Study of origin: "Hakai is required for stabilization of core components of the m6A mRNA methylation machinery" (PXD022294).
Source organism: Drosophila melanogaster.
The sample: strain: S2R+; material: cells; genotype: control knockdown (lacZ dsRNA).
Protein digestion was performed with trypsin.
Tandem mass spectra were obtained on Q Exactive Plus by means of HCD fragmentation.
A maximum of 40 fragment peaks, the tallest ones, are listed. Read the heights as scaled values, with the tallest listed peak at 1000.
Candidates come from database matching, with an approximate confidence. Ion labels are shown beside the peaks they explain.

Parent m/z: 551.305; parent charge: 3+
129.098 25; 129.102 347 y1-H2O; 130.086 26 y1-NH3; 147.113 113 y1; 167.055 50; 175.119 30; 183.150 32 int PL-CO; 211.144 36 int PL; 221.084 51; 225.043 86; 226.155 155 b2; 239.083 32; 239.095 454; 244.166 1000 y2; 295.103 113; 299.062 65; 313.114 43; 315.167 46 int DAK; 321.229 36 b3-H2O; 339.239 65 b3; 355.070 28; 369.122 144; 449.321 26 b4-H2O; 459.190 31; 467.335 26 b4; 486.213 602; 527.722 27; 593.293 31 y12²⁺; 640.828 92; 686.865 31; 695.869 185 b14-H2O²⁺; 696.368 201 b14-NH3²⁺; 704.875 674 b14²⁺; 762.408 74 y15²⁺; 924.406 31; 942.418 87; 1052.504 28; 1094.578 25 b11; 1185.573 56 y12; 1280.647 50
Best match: KPLKPAASEGDAKDPK (90%)
Molecular formula: C72H122N20O24; Intensity explained: 60%